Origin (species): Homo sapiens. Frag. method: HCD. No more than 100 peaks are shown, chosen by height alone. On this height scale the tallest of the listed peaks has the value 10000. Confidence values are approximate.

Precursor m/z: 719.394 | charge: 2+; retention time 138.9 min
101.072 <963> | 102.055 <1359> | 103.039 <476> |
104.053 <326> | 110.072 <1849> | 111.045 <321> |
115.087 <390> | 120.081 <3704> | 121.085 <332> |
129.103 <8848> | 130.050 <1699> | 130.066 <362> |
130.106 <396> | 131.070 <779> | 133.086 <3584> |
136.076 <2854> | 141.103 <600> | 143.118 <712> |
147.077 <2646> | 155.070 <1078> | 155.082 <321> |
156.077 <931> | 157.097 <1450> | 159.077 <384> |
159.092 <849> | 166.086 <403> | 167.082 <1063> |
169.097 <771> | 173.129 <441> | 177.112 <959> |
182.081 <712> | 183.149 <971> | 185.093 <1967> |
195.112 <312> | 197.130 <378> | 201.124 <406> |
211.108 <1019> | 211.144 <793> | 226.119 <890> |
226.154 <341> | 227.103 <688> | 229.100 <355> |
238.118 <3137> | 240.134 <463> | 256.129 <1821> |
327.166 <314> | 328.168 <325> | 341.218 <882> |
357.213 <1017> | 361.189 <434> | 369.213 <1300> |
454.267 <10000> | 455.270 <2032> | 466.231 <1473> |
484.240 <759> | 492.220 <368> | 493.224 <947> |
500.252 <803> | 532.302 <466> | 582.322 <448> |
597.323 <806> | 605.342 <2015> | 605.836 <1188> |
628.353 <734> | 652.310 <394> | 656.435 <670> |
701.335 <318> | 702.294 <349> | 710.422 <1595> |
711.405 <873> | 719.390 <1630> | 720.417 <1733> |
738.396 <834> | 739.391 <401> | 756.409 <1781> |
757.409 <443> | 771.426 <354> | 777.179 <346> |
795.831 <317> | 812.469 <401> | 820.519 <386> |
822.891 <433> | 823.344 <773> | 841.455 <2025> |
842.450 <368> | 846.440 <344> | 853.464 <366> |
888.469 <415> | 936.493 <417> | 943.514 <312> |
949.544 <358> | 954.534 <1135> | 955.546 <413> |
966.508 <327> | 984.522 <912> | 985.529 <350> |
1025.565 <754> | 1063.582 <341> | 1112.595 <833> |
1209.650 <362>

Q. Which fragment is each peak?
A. 454.267 y4+; 238.118 internal-PSA-H2O; 147.077 y1+; 455.270 y4+ isotope; 841.455 y7+; 605.342 y11++; 256.129 internal-PSA; 130.050 b1+; 719.390 prec++; 710.422 y6+; 466.231 b5-H2O+; 102.055 a1+; 369.213 internal-PSAL; 954.534 y8+; 211.108 b2-H2O+; 357.213 y3+; 101.072 imm. Q; 984.522 b9+; 1112.595 y10+; 597.323 b6+; 500.252 internal-PSALM; 484.240 b5+; 1025.565 y9+; 582.322 y5+; 201.124 a2+; 1209.650 y11+; 985.529 b9+ isotope; 1063.582 b10-H2O+; 966.508 b9-H2O+; 104.053 imm. M

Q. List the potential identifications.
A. [Acetyl]-SVPSALMKQPPIQ
Match confidence: secure

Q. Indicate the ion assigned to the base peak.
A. The peak at m/z 454.267 is the ion y4+, which here means the last 4 residues (PPIQ), charge 1+.

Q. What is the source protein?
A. Microfibrillar-associated protein 1 (MFAP1, P55081), residues 2 to 14.

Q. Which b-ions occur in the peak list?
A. b1, b5, b6 and b9.